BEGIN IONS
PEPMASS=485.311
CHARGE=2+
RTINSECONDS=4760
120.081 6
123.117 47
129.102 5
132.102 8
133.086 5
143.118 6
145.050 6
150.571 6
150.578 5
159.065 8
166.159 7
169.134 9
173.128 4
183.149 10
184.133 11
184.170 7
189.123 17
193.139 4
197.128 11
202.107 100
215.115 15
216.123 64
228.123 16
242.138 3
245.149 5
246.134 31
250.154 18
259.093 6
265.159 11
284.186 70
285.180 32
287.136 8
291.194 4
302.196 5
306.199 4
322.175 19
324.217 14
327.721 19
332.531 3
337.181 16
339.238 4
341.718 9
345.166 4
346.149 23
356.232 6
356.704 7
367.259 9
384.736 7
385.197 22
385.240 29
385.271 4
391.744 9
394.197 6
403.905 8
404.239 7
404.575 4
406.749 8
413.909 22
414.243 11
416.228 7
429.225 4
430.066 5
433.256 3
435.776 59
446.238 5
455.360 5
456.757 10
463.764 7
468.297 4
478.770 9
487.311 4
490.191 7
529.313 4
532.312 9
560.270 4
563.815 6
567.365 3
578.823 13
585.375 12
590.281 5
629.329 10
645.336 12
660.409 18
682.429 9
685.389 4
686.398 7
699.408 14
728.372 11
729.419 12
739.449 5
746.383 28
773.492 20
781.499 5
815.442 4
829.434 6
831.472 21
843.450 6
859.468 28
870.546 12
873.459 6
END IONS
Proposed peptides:
  VPLKFPVGL: almost certain, 99%
PTMs: none
Elemental formula: C49H80N10O10
Calculated monoisotopic mass: 968.6059 Da
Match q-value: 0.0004
Protein match: Aldehyde oxidase (AOX1, Q06278)
Location: 1010-1018
Protein's organism: Homo sapiens
Observed mass: 968.607 Da
Stretches of unproven order: none
Peak labels: 120.081 is imm. F, 132.102 is y1, 169.134 is a2, 189.123 is y2, 197.128 is b2, 284.186 is b5-18^2+, 339.238 is PLK internal, 341.718 is b6^2+, 385.240 is y4, 435.776 is y8^2+, 532.312 is y5, 567.365 is b5-18, 585.375 is b5, 660.409 is y6, 682.429 is b6, 773.492 is y7, 781.499 is b7, 870.546 is y8

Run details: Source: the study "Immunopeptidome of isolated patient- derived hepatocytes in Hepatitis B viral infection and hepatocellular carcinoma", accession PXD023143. The analysed material came from Homo sapiens. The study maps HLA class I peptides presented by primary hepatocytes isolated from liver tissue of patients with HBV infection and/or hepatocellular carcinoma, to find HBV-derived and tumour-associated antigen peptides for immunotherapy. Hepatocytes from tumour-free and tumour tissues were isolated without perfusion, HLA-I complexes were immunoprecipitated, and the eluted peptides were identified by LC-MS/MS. Recorded for this sample: extract: HLA-I bound peptides (immunoprecipitation). The peptides were not produced by a protease digestion step. Spectra from Orbitrap Fusion Lumos, fragmentation method HCD.